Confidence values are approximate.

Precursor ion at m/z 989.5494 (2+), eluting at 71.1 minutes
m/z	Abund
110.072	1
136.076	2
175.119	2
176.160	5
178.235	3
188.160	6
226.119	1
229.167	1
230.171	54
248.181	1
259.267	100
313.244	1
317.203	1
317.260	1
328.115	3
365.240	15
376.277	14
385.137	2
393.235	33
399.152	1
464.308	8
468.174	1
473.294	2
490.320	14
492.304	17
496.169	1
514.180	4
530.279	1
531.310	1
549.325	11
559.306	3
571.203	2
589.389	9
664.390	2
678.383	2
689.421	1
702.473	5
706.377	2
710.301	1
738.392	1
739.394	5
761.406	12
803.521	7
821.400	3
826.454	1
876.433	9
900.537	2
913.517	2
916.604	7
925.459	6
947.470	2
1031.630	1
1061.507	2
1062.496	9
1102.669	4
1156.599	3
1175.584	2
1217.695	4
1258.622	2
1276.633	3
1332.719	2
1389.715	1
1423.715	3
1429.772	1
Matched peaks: 376.277 = y1, 490.320 = y2, 589.389 = y3, 702.473 = y4, 803.521 = y5, 916.604 = y6, 1031.630 = y7, 1102.669 = y8, 1217.695 = y9, 1332.719 = y10, 1429.772 = y11, 393.235 = b1, 492.304 = b2, 549.325 = b3, 761.406 = b5, 876.433 = b6, 947.470 = b7, 1062.496 = b8, 1175.584 = b9, 1276.633 = b10, 1389.715 = b11, 473.294 = y2-17, 531.310 = b3-18, 1258.622 = b10-18, 365.240 = a1, 464.308 = a2, 328.115 = internal PN(+0.98)D, 385.137 = internal GPN(+0.98)D, 399.152 = internal PN(+0.98)DA, 514.180 = internal PN(+0.98)DAD, 136.076 = Imm-Y, 230.171 = whole tag
Leading candidate: (+229.16)-YVGPN(+0.98)DADITLVNK(+229.16) (confidence 99%)
Modified residues: a TMT 6/10/11-plex tag on the N-terminus, deamidation on N5 and a TMT 6/10/11-plex tag on K14 | Chemical formula: C83[13C]8H146N18[15N]2O28 | Matched intensity: 61% | Bond coverage: 13 of 13 | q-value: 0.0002 | Protein: NADH dehydrogenase-like protein YumB (yumB, O05267) | Location: 27-40 | Species: Bacillus subtilis | Precursor neutral mass: 1977.084 Da | Order taken from the database: none

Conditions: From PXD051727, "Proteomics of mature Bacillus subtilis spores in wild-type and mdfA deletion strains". The sample derives from Bacillus subtilis PY79. Conditions of this sample: strain: PY79; material: mature spores; extract: high pH reversed-phase peptide fraction; fraction: 3. Proteolysis: trypsin. Run on Orbitrap Fusion.